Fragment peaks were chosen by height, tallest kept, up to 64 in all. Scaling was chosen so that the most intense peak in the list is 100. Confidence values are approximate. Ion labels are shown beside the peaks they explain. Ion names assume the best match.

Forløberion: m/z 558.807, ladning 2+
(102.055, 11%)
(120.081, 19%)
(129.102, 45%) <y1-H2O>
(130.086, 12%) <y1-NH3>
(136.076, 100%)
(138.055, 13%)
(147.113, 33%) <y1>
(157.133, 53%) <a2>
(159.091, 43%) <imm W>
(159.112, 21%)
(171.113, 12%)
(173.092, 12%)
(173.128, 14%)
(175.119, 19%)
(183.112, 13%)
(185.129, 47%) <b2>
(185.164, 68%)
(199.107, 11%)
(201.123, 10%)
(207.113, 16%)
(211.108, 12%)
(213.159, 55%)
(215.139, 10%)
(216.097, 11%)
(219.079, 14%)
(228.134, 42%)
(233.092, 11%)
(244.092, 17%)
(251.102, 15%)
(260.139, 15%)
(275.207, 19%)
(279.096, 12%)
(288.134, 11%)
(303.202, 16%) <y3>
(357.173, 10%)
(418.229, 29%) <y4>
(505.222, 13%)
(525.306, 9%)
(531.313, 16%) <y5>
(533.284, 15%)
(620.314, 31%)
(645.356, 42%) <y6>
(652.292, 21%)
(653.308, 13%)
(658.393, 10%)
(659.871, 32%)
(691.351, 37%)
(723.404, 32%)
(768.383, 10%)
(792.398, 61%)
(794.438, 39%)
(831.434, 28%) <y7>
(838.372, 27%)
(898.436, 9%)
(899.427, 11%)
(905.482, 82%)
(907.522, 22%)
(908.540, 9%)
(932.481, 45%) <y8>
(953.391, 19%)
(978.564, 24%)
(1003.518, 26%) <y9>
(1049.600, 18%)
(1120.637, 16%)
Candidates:
- IATWNIN(+0.98)GVK (prob. 99%)
Elemental formula: C51H81N13O15
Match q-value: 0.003
Measured neutral mass: 1115.599 Da
Order not fixed by the main ion series: G8-V9

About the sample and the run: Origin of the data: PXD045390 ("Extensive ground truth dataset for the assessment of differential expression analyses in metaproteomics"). Digested with trypsin. Fragment spectra were generated by HCD and measured on Orbitrap Exploris 480.